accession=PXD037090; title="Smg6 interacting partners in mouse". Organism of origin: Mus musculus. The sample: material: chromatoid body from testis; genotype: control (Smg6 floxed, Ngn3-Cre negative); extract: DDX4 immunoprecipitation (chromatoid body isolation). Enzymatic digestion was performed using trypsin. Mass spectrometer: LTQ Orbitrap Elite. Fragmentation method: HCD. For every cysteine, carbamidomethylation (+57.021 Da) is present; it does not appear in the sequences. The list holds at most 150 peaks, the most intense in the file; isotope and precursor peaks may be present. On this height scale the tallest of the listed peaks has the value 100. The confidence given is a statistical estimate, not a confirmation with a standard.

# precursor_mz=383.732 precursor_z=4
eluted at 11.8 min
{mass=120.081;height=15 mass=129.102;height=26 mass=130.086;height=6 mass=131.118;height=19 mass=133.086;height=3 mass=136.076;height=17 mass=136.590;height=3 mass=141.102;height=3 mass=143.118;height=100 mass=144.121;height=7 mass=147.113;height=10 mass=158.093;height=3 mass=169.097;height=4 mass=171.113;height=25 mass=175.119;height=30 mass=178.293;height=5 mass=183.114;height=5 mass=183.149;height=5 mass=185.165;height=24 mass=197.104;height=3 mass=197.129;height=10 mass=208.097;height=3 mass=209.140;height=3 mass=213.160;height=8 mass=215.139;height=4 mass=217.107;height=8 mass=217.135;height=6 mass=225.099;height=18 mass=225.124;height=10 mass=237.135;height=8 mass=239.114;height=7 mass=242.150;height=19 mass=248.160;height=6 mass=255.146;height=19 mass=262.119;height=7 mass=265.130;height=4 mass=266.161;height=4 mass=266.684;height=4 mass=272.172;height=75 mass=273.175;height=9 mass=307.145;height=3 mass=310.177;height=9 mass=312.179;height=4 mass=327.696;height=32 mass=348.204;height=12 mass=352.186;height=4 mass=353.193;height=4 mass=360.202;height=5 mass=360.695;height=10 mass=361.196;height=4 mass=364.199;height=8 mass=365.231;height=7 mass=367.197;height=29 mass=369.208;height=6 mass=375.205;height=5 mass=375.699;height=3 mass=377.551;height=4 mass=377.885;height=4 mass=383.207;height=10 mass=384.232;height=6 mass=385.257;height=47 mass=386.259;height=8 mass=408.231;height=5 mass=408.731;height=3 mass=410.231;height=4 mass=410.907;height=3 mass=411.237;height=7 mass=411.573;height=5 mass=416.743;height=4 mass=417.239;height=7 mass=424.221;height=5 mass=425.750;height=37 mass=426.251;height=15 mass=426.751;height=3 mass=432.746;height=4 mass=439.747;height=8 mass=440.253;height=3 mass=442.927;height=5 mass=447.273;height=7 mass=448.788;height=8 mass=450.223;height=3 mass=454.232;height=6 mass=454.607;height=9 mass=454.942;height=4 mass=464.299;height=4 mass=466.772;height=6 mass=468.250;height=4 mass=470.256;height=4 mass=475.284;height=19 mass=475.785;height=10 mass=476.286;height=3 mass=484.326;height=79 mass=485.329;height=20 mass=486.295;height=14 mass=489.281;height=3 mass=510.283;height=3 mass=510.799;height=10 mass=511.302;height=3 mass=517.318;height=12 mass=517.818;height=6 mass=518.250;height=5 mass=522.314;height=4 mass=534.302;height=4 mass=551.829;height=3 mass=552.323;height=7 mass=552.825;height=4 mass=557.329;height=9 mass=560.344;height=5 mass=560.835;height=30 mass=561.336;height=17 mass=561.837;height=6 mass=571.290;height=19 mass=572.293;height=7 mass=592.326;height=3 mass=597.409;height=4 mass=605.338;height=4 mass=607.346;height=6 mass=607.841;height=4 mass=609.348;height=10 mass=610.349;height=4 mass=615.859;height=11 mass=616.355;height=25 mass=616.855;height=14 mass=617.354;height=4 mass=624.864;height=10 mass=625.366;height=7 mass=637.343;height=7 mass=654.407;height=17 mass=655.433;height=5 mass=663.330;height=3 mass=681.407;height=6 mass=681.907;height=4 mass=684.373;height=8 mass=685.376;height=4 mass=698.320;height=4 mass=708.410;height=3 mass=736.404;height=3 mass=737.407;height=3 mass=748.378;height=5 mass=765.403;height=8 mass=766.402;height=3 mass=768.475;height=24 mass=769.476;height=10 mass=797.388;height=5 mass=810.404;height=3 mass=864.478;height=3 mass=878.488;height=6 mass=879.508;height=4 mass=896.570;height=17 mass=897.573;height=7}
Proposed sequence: AVLQSHKNGIVLPR
Probability correct: 99%
PTMs: none; Chemical formula: C68H118N22O18; Intensity explained: 47%; Bonds covered: 11 of 13; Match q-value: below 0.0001; Protein's organism: Mus musculus; Neutral mass: 1530.899 Da; Order not shown by the fragments: A1-V2, V11-L12
Peak annotations: 136.590 -> y2 2+, 143.118 -> a2, 144.121 -> a2 M+1, 158.093 -> y1-NH3, 171.113 -> b2, 175.119 -> y1, 185.165 -> internal-VL-CO, 197.104 -> internal-SH-CO, 213.160 -> internal-VL, 225.099 -> internal-SH, 242.150 -> internal-LQ, 255.146 -> y2-NH3, 266.161 -> internal-HK, 272.172 -> y2, 273.175 -> y2 M+1, 353.193 -> internal-SHK, 439.747 -> b8 2+, 440.253 -> b8 2+ M+1, 448.788 -> y8 2+, 454.607 -> y12 3+, 454.942 -> y12 3+ M+1, 484.326 -> y4, 485.329 -> y4 M+1, 517.318 -> y9 2+, 517.818 -> y9 2+ M+1, 551.829 -> y10-H2O 2+, 552.323 -> y10-NH3 2+, 552.825 -> y10-NH3 2+ M+1, 560.835 -> y10 2+, 561.336 -> y10 2+ M+1, 561.837 -> y10 2+ M+2, 597.409 -> y5, 615.859 -> y11-H2O 2+, 616.355 -> y11-NH3 2+, 616.855 -> y11-NH3 2+ M+1, 617.354 -> y11-NH3 2+ M+2, 624.864 -> y11 2+, 625.366 -> y11 2+ M+1, 681.407 -> y12 2+, 681.907 -> y12 2+ M+1, 768.475 -> y7, 769.476 -> y7 M+1, 878.488 -> b8, 896.570 -> y8, 897.573 -> y8 M+1